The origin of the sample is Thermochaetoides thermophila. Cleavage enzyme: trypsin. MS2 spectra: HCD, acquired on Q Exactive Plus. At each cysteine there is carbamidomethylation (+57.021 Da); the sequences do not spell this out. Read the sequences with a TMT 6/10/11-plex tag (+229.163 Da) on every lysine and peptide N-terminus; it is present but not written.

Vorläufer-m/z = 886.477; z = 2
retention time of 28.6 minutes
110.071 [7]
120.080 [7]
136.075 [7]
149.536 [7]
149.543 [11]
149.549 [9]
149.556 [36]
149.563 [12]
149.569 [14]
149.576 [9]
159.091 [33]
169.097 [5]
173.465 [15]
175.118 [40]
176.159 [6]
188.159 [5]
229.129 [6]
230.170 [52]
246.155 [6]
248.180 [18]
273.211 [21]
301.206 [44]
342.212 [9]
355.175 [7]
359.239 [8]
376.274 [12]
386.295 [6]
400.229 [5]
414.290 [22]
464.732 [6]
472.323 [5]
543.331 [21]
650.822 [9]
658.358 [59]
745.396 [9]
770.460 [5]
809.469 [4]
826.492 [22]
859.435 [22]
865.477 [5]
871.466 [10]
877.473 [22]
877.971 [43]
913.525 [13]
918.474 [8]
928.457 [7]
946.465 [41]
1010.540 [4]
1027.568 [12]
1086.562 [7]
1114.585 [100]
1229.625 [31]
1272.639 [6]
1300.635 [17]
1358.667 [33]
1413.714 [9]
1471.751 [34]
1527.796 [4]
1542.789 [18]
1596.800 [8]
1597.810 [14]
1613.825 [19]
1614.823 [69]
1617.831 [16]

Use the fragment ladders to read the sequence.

The precursor has m/z 886.477 and charge 2+, which gives a neutral mass of 1770.939 Da.

y series, C-terminal residue first, counted from water plus a proton (19.018):
y1 175.118: +156.100 = R
y2 246.155: +71.037 = A
y3 359.239: +113.084 = L/I
y4 472.323: +113.084 = L/I
y ion 826.492: +354.169 = a gap, left open
y ion 913.525: +87.033 = S
y ion 1027.568: +114.043 = N
y ion 1229.625: +202.057 = a gap consistent with D + S
y ion 1358.667: +129.042 = E
y ion 1471.751: +113.084 = L/I
Delta mass, final y ion to intact peptide (MH+): 300.20 = A with the terminal +229.16

b ions, from the N-terminus, starting at a proton (1.007):
b1 301.206: +300.199 = A with the terminal +229.16
b2 414.290: +113.084 = L/I
b3 543.331: +129.041 = E
b4 658.358: +115.027 = D
b5 745.396: +87.038 = S
b6 859.435: +114.039 = N
b7 946.465: +87.030 = S
b ion 1300.635: +354.170 = a gap, left open
b ion 1413.714: +113.079 = L/I
From the last b ion to the whole peptide (MH+ - H2O): 340.22 = a gap, left open

Putting the steps together: ALEDSNS{354.170}LLAR. This is not a full sequence. Read L as L or I.

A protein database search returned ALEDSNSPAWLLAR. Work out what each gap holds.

PAW weighs 354.169, for the gap of 354.170.
Whole peptide: calculated 1770.947 Da, measured 1770.939.

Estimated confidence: 99%
Peaks accounted for: {"imm(W)": 159.091, "int. PA": 169.097, "y1": 175.118, "y2-NH3": 229.129, "whole tag": 230.170, "y2": 246.155, "a1": 273.211, "b1": 301.206, "y3-NH3": 342.212, "int. PAW": 355.175, "y3": 359.239, "a2": 386.295, "b2": 414.290, "y4": 472.323, "b3": 543.331, "b4": 658.358, "b5": 745.396, "y7-NH3": 809.469, "y7": 826.492, "b6": 859.435, "prec-H2O++": 877.473, "prec-NH3++": 877.971, "y8": 913.525, "a7": 918.474, "b7-H2O": 928.457, "b7": 946.465, "y9-NH3": 1010.540, "y9": 1027.568, "y11": 1229.625, "a10": 1272.639, "b10": 1300.635, "y12": 1358.667, "b11": 1413.714, "y13": 1471.751}